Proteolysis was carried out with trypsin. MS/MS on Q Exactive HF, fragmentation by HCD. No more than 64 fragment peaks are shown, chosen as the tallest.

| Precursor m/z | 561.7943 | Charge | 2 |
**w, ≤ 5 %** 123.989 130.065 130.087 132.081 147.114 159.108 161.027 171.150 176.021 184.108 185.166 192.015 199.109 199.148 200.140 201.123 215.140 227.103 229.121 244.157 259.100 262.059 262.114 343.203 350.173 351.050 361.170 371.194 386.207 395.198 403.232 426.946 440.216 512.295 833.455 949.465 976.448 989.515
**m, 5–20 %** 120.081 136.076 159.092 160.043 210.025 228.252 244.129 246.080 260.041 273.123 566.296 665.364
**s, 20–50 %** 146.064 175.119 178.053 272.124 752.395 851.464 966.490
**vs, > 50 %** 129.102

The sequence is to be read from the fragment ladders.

Precursor: m/z 561.7943; charge: 2+; neutral mass: 1121.574 Da.

Reading from the C-terminal end, the y series starts at water plus a proton (19.018):
y1 175.119: +156.101 = R
y3 403.232: +228.113 = a mass that would fit D + L/I, or E + V, or M + P
y4 566.296: +163.064 = Y
y5 665.364: +99.068 = V
y6 752.395: +87.031 = S
y7 851.464: +99.069 = V
y8 966.490: +115.026 = D
From the last y ion to the whole peptide (MH+): 156.09 = V with the terminal +57.02

From a start of one proton (1.007), the b ions read from the N-terminal end:
b2 272.124: +271.117 = a mass that would fit D + R
b3 371.194: +99.070 = V

Reading, N- to C-terminus: [+57.0215]-VDVSVY<228.113>R (unresolved stretches are given as masses).

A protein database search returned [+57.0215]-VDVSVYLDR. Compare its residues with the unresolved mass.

228.113: LD, 228.111 by calculation
The peptide's calculated mass is 1121.572 Da.

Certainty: 0.85
Marked peaks:
- a1, 129.102
- y6, 752.395
- b2, 272.124
- y7, 851.464
- y8, 966.490
- y1, 175.119
- a2, 244.129
- y4, 566.296
- y5, 665.364
- Y immonium, 136.076
- y2-NH3, 273.123
- y3, 403.232
- b4-H2O, 440.216
- int SVY, 350.173
- b3, 371.194
- a3, 343.203
- int LD, 229.121
- int LD-CO, 201.123
- y8-NH3, 949.465
- y3-NH3, 386.207